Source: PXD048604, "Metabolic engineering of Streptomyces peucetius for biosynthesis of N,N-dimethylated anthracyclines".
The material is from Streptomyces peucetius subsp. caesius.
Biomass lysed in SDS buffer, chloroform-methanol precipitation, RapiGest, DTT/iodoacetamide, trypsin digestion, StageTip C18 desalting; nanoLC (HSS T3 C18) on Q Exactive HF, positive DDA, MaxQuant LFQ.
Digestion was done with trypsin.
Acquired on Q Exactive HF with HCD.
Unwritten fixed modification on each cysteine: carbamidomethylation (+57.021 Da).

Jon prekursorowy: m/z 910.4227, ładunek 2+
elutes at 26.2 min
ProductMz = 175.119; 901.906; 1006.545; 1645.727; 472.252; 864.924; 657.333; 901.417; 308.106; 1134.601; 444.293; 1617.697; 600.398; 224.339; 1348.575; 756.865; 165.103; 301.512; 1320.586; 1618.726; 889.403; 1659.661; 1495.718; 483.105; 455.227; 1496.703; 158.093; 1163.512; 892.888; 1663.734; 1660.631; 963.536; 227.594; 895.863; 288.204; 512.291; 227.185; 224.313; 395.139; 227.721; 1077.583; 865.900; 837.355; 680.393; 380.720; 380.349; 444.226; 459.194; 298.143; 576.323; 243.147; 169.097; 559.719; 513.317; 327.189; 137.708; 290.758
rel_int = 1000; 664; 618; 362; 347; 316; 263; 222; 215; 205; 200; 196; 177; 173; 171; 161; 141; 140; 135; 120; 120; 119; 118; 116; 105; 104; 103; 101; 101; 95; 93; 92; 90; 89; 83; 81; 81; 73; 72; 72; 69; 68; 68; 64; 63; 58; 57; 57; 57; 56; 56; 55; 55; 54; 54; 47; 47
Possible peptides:
1) FCSNCGAPLRGGAPAER (prob. 90%)
Mods: only the fixed ones | Chemical formula: C74H118N26O24S2 | Error: +3.0 ppm | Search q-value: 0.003 | Protein's organism: Streptomyces peucetius
Fragment assignments: 158.093: y1-NH3 | 169.097: int. AP | 175.119: y1 | 308.106: b2 | 395.139: b3 | 455.227: y4-NH3 | 472.252: y4 | 512.291: y10 2+ | 576.323: y12 2+ | 657.333: y7 | 756.865: y15 2+ | 901.417: precursor-H2O 2+ | 901.906: precursor-NH3 2+ | 1006.545: y10-NH3 | 1077.583: y11-NH3 | 1134.601: y12-NH3 | 1163.512: b10 | 1495.718: y15-NH3 | 1645.727: b16